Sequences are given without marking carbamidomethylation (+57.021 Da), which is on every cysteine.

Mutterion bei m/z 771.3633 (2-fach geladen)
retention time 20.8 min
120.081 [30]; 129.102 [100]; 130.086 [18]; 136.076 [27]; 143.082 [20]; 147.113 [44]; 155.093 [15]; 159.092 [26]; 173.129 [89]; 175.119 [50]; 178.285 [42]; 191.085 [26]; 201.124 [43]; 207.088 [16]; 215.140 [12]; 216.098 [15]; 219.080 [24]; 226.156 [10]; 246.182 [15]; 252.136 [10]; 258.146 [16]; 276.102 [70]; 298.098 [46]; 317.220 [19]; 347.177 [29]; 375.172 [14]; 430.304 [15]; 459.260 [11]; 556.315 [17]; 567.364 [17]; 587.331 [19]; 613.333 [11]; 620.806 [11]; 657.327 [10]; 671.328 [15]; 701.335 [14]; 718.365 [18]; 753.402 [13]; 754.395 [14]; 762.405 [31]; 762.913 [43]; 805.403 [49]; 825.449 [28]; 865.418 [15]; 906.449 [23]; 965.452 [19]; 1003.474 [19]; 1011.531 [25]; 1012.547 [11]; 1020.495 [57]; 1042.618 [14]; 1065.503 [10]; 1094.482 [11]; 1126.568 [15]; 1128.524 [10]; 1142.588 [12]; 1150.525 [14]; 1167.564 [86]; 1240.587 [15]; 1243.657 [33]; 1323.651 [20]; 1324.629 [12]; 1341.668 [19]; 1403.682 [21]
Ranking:
1. SMGVFNTSMGNLQR (prob. 99%)
Theoretical neutral mass: 1540.7126 Da; Bonds covered: 9 of 13; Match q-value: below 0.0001; Taxon: Mus musculus; Residues whose order the peaks leave open: S1-M2, G10-Q13
Fragment ions:
120.081 imm. F
175.119 y1
191.085 a2
219.080 b2
276.102 b3
347.177 a4
375.172 b4
587.331 y5
701.335 y6-NH3
718.365 y6
805.403 y7
906.449 y8
1003.474 y9-NH3
1020.495 y9
1150.525 y10-NH3
1167.564 y10
1323.651 y12

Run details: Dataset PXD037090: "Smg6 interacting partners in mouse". The sample is from Mus musculus. Experimental condition: material: chromatoid body from testis; genotype: control (Smg6 floxed, Ngn3-Cre negative); extract: DDX4 immunoprecipitation (chromatoid body isolation). Proteolysis was carried out with trypsin. Instrument: LTQ Orbitrap Elite (fragmentation by HCD).